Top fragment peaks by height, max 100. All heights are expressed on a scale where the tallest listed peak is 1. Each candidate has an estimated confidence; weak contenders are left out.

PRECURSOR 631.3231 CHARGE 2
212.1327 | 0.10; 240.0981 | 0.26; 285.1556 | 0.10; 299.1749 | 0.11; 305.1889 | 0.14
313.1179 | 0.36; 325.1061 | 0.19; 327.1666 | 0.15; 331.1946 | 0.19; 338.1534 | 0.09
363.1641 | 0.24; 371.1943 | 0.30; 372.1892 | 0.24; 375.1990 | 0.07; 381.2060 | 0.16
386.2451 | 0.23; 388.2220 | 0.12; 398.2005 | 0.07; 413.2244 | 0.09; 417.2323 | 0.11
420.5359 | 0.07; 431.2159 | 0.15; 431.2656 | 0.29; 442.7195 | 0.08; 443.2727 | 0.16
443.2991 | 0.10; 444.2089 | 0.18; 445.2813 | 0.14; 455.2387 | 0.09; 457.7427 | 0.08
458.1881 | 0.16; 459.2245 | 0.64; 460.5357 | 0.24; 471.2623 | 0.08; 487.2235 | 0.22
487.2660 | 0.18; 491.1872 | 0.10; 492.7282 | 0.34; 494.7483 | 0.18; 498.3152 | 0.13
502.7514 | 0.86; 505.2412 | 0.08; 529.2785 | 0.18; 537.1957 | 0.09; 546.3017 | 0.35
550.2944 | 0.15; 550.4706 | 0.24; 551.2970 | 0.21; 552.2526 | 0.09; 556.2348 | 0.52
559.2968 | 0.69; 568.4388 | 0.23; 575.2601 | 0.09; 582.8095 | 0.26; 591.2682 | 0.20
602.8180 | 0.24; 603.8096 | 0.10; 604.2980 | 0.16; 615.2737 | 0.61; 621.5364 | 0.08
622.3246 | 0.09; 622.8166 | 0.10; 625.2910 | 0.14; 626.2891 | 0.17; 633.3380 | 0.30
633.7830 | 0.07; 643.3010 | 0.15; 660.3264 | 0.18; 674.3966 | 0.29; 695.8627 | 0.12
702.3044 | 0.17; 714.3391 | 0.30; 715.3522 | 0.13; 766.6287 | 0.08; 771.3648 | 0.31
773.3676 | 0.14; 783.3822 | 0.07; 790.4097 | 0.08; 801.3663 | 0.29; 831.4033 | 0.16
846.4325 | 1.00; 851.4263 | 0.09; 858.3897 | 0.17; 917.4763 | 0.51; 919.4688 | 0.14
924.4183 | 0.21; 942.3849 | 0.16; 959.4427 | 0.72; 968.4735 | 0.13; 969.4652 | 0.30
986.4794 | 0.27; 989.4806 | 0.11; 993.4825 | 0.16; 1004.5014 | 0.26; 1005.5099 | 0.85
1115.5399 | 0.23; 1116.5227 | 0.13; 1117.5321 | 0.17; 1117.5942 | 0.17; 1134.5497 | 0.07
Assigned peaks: 846.43 [y8+] | 502.75 [y10++] | 959.44 [b10+] | 559.30 [y11++] | 917.48 [y9+] | 546.30 [y5+] | 431.27 [y4+] | 674.40 [y6+] | 986.48 [y10-H2O+] | 1004.50 [y10+] | 372.19 [internal-KDQ] | 602.82 [y12++] | 1115.54 [b12+] | 1117.59 [y11+] | 831.40 [b9+] | 550.29 [y11-H2O++] | 327.17 [b4-H2O+] | 622.82 [precursor-NH3++] | 285.16 [internal-QVG] | 622.32 [precursor-H2O++] | 471.26 [internal-KDQV] | 398.20 [b5-H2O+]
Best candidate: GSLSAGDKDQVGK, probability 99%
Modifications: none | Molecular formula: C51H88N16O21 | Monoisotopic mass: 1260.6310 Da | Error: +0.5 ppm | Share of listed intensity explained: 33% | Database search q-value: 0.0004

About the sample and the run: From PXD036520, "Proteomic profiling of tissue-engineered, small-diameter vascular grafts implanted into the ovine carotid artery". organism=Ovis aries. The proteins had been digested by trypsin. Spectra were acquired on timsTOF Pro.